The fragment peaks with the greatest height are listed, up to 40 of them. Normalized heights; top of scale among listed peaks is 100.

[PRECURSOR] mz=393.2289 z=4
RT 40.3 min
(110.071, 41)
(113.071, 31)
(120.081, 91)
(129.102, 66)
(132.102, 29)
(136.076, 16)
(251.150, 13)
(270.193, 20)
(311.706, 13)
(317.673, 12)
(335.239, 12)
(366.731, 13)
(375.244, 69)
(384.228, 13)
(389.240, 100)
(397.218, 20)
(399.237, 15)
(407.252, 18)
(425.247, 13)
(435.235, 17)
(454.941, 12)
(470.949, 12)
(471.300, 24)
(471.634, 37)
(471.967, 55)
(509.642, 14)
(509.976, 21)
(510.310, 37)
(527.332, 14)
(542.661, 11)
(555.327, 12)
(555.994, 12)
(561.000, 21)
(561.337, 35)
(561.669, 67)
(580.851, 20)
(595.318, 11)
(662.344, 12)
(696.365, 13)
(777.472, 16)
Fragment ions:
| m/z | ion |
|---|---|
| 132.102 | y_1 |
| 595.318 | y_5 |
| 696.365 | y_6 |
| 397.218 | y_7²⁺ |
| 270.193 | b_2 |
| 399.237 | b_3 |
| 527.332 | b_4 |
| 777.472 | b_6 |
| 389.240 | b_6²⁺ |
| 580.851 | b_10²⁺ |
| 510.310 | b_4-NH3 |
| 311.706 | b_5-H2O²⁺ |
| 251.150 | IH internal |
| 384.228 | PTGK internal |
| 110.071 | imm H |
| 120.081 | imm F |
Proposed sequence: RLEKIHPTGKMFI [confident]
Chemical formula: C72H120N20O17S | Calculated mass: 1568.8861 Da | Error: +0.2 ppm | Matched intensity: 43% | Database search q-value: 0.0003 | Order not shown by the fragments: R1-L2, I5-H6, G9-K10, M11-F12

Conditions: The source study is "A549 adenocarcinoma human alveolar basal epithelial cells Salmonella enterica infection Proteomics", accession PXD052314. Species listed for the study: Escherichia coli and Homo sapiens. Conditions of this sample: strain: A549; material: cells. Data were acquired on peptides that had not been treated with a protease. Spectra were acquired by HCD fragmentation; the instrument was Orbitrap Exploris 480.